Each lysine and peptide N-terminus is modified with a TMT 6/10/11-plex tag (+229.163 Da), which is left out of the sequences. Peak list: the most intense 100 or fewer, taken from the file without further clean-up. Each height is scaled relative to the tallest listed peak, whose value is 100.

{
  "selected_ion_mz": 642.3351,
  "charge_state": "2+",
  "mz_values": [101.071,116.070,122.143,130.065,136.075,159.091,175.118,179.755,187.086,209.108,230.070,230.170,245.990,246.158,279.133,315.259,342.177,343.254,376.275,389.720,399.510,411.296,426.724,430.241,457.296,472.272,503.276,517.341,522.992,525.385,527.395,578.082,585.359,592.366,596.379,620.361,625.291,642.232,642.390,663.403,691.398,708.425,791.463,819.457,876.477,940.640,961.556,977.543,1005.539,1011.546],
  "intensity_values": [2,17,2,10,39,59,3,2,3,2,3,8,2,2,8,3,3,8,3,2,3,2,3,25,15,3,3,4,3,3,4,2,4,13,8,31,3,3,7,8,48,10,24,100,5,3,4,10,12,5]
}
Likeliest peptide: LNYAQWYP
ID confidence: very high, 99%
Alternative assignments: none found
Modified residues: only the fixed ones; Monoisotopic mass: 1282.6549 Da; Precursor error: +0.6 ppm; Intensity explained: 74%; Bond coverage: 7 of 7; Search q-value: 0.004; Protein match: Tight junction protein 1 (TJP1, O97758); Organism: Canis lupus; Order not fixed by the main ion series: none
Peak assignments:
* 819.457 = b5
* 159.091 = imm. W
* 691.398 = b4
* 136.075 = imm. Y
* 620.361 = b3
* 791.463 = a5
* 116.070 = y1
* 457.296 = b2
* 592.366 = a3
* 1005.539 = b6
* 977.543 = a6
* 279.133 = y2
* 663.403 = a4
* 230.170 = cleaved tag
* 343.254 = b1
* 315.259 = a1
* 101.071 = imm. Q

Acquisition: The sample was sourced from Canis lupus familiaris. The sample: strain: MDCK-II. Cleaved with trypsin. Instrument | Orbitrap Fusion Lumos.